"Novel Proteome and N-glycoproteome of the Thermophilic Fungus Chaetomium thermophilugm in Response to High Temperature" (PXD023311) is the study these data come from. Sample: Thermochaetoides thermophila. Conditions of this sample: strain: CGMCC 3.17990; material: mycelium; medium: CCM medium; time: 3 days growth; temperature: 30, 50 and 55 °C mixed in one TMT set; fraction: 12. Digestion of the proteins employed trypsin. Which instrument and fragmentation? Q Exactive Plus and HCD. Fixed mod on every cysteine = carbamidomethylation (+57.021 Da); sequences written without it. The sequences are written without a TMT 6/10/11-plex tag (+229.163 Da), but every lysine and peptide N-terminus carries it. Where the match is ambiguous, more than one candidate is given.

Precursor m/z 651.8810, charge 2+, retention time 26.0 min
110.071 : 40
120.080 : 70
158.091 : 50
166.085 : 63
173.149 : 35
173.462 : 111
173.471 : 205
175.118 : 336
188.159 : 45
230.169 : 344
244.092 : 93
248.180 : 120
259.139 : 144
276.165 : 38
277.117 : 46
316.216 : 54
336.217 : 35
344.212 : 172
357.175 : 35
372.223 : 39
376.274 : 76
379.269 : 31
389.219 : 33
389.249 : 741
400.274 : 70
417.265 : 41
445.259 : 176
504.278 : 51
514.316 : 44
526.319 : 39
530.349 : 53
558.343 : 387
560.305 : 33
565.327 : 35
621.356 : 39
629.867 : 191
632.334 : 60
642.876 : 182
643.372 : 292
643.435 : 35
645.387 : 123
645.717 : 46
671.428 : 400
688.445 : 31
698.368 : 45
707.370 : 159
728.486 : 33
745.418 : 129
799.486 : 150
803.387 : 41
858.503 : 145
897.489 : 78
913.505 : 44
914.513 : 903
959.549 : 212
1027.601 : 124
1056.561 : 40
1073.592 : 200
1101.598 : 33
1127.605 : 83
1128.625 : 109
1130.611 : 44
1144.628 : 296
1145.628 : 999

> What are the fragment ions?
175.12 y1 +R | 276.17 y2 +T | 389.25 y3 +L | 504.28 y4 +D | 632.33 y5 +Q | 745.42 y6 +I | 858.50 y7 +L | 959.55 y8 +T | 344.21 b1 +N | 445.26 b2 +T | 558.34 b3 +L | 671.43 b4 +I | 799.49 b5 +Q | 914.51 b6 +D | 1027.60 b7 +L | 158.09 y1-NH3 | 259.14 y2-NH3 | 372.22 y3-NH3 | 897.49 b6-NH3 | 316.22 a1 | 417.27 a2 | 530.35 a3 | 643.44 a4 | 642.88 prec-H2O++ | 643.37 prec-NH3++ | 244.09 int(QD) | 357.18 int(IQD) | 230.17 whole tag

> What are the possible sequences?
NTLIQDLTR
Confidence: 99%

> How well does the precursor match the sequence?
m/z (calc) = 651.8826; error = -2.4 ppm.